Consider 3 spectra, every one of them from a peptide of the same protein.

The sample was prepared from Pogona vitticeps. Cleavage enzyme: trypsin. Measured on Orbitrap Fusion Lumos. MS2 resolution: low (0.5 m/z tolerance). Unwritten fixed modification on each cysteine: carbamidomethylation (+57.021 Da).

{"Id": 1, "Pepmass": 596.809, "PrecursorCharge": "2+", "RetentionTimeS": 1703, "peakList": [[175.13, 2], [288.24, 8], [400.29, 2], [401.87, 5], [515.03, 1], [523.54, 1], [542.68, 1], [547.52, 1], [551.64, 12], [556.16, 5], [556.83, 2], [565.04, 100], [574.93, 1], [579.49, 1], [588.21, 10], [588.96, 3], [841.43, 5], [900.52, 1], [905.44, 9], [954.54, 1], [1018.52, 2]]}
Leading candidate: M(ox)KDRTQELR, high, 99%
Fragment ions: y1 (175.13) | y2 (288.24) | y3-NH3 (400.29) | y6 2+ (401.87) | b7 (905.44) | b8 (1018.52)

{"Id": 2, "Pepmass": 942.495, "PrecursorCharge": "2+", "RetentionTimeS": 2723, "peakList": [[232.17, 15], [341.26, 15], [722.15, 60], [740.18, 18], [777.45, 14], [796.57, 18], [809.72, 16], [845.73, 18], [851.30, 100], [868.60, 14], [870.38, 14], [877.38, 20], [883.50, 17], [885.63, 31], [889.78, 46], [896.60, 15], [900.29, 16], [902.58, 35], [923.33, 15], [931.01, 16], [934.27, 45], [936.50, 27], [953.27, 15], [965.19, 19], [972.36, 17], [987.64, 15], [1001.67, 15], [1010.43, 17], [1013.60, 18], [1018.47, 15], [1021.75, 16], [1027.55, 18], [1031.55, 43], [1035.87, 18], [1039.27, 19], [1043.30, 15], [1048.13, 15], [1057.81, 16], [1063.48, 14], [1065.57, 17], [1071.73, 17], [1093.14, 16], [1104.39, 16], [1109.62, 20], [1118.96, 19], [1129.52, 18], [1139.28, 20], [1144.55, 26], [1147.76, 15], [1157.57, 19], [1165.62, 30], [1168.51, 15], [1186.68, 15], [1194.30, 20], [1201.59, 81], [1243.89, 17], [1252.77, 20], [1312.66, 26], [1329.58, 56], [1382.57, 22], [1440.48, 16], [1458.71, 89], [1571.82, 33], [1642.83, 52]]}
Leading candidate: LKAIEQGIEQEEVQNR, high, 99%
Fragment ions: y7 (902.58) | y8 (1031.55) | y9 (1144.55) | y10 (1201.59) | y11-NH3 (1312.66) | y11 (1329.58) | y12 (1458.71) | y13 (1571.82) | y14 (1642.83)

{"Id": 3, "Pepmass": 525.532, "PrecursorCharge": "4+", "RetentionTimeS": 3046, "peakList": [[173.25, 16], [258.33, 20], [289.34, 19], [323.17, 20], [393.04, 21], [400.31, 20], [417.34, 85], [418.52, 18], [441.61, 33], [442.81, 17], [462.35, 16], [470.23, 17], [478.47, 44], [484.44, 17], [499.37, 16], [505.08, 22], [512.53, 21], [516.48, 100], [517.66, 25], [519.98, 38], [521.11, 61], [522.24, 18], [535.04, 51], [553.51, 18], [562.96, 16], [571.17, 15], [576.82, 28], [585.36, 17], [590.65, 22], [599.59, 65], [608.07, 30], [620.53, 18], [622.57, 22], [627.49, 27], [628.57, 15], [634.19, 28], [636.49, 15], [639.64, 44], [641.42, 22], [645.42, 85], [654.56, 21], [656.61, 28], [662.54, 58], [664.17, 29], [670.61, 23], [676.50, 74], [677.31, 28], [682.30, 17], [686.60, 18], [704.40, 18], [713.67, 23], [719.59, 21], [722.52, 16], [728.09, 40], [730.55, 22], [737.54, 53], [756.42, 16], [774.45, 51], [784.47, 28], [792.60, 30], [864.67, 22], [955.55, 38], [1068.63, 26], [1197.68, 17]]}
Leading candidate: SKLKAIEQGIEQEEVQNR, high, 99%
Fragment ions: y2 (289.34) | y3-NH3 or b11 3+ (400.31) | y3 (417.34) | y3 M+1 (418.52) | b9 2+ (478.47) | y4-NH3 (499.37) | y4 or y8 2+ (516.48) | parent-H2O 4+ (521.11) | b10 2+ (535.04) | b11 2+ (599.59) | b6 (641.42) | y5 (645.42) | b12-H2O 2+ (654.56) | b13 2+ (728.09) | y6-H2O (756.42) | y6 (774.45) | b14 2+ (792.60) | b9 (955.55) | b10 (1068.63) | b11 (1197.68)

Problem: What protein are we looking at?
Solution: Syntaxin-1B (STX1B, A0A6J0UUL9).

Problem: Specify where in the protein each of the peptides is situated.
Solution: MKDRTQELR (1-9), SKLKAIEQGIEQEEVQNR (90-107), LKAIEQGIEQEEVQNR (92-107).

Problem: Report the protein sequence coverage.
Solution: The peptides cover 27 of the 288 residues, i.e. 9%.